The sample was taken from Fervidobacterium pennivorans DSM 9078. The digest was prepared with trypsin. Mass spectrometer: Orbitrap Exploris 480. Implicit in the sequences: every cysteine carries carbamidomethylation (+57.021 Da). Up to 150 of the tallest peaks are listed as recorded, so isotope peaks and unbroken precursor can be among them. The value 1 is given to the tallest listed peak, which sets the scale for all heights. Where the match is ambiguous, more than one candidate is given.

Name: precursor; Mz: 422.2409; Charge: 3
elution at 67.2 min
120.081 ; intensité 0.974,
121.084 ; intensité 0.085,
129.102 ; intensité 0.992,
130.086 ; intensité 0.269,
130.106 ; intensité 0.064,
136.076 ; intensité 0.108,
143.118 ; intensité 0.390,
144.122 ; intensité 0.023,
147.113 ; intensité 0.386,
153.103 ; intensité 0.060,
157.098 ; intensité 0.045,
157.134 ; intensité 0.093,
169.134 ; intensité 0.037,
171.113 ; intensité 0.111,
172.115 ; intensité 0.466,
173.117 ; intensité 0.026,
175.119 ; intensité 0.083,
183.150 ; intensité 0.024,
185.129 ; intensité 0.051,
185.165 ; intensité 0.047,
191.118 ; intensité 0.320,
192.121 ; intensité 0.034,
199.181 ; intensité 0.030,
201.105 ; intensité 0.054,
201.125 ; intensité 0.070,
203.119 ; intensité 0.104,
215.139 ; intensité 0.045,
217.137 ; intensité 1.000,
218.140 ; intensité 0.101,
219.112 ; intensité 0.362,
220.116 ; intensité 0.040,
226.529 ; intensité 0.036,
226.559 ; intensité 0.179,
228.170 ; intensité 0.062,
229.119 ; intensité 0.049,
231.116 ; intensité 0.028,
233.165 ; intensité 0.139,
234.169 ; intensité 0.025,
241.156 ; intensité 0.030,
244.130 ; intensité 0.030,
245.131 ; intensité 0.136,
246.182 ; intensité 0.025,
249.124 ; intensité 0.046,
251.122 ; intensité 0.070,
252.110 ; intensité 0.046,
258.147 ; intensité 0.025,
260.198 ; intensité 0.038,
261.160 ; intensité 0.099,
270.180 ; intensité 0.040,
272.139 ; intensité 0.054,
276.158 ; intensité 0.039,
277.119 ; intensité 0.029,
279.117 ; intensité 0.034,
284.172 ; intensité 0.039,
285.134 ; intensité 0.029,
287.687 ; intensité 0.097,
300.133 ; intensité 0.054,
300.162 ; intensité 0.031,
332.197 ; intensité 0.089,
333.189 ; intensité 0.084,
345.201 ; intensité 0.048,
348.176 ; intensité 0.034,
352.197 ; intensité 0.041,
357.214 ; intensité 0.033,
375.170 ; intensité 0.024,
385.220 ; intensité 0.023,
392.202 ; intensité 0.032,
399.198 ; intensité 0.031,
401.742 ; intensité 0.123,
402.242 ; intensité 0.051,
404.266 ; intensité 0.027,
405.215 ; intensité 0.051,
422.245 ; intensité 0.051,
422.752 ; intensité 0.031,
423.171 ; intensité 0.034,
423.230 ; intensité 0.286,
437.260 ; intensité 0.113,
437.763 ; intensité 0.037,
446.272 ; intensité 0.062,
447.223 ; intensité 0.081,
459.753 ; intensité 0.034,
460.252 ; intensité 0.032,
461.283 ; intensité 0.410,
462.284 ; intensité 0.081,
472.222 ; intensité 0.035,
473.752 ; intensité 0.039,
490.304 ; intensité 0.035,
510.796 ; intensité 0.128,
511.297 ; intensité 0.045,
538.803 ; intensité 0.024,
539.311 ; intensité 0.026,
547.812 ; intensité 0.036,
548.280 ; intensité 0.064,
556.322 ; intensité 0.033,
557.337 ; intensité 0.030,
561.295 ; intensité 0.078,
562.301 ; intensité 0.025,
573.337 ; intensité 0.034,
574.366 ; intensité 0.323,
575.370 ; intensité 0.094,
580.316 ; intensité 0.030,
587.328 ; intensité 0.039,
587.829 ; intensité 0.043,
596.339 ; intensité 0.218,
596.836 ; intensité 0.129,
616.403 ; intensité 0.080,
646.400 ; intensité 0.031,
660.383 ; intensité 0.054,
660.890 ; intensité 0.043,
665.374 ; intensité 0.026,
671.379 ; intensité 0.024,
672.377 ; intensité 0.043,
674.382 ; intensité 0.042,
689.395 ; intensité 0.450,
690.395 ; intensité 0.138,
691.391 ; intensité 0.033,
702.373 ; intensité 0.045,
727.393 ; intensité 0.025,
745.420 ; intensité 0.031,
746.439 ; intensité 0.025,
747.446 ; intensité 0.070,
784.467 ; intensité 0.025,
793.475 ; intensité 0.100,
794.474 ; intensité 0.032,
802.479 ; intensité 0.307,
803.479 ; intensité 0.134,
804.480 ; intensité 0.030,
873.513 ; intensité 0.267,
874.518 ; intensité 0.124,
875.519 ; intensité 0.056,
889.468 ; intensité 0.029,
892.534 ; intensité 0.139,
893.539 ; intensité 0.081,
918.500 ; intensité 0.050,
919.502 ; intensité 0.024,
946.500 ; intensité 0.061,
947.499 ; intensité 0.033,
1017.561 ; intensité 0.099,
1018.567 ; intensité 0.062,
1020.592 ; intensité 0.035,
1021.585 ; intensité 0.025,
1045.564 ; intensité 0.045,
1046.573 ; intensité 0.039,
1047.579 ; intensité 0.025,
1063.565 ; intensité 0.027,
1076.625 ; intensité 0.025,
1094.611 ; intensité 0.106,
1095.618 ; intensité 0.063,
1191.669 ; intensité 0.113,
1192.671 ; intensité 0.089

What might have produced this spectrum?
MIFALDIGTRK (99%)

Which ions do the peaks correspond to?
| m/z | ion |
|---|---|
| 120.08 | imm(F) |
| 121.08 | imm(F) isotope |
| 129.10 | y1-H2O |
| 130.09 | y1-NH3 |
| 130.11 | y1-H2O isotope |
| 143.12 | internal IG-CO |
| 144.12 | internal IG-CO isotope |
| 147.11 | y1 |
| 157.13 | internal AL-CO |
| 171.11 | internal IG |
| 185.13 | internal AL |
| 191.12 | internal FA-CO |
| 192.12 | internal FA-CO isotope |
| 201.13 | internal LD-CO |
| 217.14 | a2 |
| 218.14 | a2 isotope |
| 219.11 | internal FA |
| 220.12 | internal FA isotope |
| 229.12 | internal LD |
| 233.17 | internal IF-CO |
| 234.17 | internal IF-CO isotope |
| 245.13 | b2 |
| 261.16 | internal IF |
| 287.69 | y5 2+ |
| 332.20 | internal IFA |
| 345.20 | y6 2+ |
| 392.20 | b3 |
| 401.74 | y7 2+ |
| 402.24 | y7 2+ isotope |
| 404.27 | y3 |
| 437.26 | y8 2+ |
| 437.76 | y8 2+ isotope |
| 447.22 | internal FALD |
| 461.28 | y4 |
| 462.28 | y4 isotope |
| 510.80 | y9 2+ |
| 511.30 | y9 2+ isotope |
| 557.34 | y5-NH3 |
| 574.37 | y5 |
| 575.37 | y5 isotope |
| 671.38 | y6-H2O |
| 672.38 | y6-NH3 |
| 689.40 | y6 |
| 690.40 | y6 isotope |
| 784.47 | y7-H2O |
| 802.48 | y7 |
| 803.48 | y7 isotope |
| 804.48 | y7 2nd isotope |
| 873.51 | y8 |
| 874.52 | y8 isotope |
| 875.52 | y8 2nd isotope |
| 1020.59 | y9 |

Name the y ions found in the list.
y1, y3, y4, y5, y6, y7, y8 and y9.

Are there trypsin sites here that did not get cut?
Cleavage did not occur after R10; the total is 1.

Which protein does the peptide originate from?
Actin-like ATPase involved in cell division (Ferpe_0455, H9UAQ1), residues 1 to 11.

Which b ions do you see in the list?
b2 and b3.